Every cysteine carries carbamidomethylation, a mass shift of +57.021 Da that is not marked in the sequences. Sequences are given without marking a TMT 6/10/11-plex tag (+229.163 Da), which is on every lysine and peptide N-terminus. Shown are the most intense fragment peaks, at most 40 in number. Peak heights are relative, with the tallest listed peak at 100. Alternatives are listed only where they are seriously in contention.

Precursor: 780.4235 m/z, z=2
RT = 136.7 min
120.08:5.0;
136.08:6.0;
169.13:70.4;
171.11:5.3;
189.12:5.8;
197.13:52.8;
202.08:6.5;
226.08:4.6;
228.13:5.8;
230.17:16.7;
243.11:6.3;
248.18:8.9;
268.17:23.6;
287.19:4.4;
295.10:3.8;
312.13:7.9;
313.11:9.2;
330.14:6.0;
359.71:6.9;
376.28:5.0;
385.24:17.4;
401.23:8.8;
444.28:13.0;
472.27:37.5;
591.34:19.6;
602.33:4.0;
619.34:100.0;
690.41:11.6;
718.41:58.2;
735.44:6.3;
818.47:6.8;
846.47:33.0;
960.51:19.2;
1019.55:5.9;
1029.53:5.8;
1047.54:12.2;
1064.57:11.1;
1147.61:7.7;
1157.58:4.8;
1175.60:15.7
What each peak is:
189.12	y2 +AV
385.24	y4 +PV
287.19	b1 +G
401.23	b3 +GG
472.27	b4 +A
619.34	b5 +F
718.41	b6 +V
846.47	b7 +Q
960.51	b8 +N
1047.54	b9 +S
1175.60	b10 +Q
171.11	y2-H2O
1029.53	b9-H2O
1157.58	b10-H2O
444.28	a4
591.34	a5
690.41	a6
818.47	a7
1019.55	a9
1147.61	a10
169.13	int(PV-CO)
197.13	int(PV)
202.08	int(NS)
228.13	int(VQ)
243.11	int(QN)
268.17	int(PVA)
312.13	int(QNS-H2O)
330.14	int(QNS)
120.08	F immonium
230.17	whole tag
Best match: GGGAFVQNSQPVAV - 0.99
Monoisotopic mass: 1558.8306 Da; Source protein: Kinesin-1 heavy chain (KIF5B, P33176); Position in protein: 942-955; Taxon: Homo sapiens

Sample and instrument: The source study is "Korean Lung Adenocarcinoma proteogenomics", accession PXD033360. The sample was taken from Homo sapiens. Experimental condition: material: lung tissue; clinical group: never-smoker lung adenocarcinoma without EGFR or ALK alteration; extract: tryptic peptides, high-pH reversed-phase fraction, global proteome; fraction: 10. enzyme=trypsin. Spectra were acquired by HCD fragmentation; the instrument was Q Exactive.